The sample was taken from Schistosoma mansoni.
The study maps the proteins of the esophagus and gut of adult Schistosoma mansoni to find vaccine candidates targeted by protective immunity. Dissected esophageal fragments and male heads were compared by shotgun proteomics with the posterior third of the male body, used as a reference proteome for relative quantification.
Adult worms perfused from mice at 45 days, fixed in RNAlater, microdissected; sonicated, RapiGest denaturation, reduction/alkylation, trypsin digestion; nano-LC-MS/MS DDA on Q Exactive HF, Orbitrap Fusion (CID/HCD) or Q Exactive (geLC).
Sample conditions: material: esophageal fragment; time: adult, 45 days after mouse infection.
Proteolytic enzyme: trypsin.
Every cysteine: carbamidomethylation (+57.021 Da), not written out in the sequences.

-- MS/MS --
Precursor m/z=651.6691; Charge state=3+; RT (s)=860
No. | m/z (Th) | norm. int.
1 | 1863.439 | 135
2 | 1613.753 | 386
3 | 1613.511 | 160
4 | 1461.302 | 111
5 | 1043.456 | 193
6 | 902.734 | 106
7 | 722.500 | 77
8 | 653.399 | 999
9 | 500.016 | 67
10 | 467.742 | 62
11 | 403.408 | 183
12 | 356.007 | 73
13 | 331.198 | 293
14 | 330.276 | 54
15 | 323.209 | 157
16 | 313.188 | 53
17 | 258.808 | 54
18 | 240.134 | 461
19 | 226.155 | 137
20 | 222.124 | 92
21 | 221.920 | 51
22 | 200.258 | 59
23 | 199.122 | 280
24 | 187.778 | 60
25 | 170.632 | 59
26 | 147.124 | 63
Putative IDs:
1. EKPKDSNEDEKPPKPSK	low
Neutral mass: 1951.985 Da
Labelled peaks: 331.20 -> y(3); 653.40 -> y(6); 1043.46 -> b(9); 313.19 -> y(3)-H2O; 240.13 -> b(2)-H2O; 226.16 -> internal KP; 323.21 -> internal KPP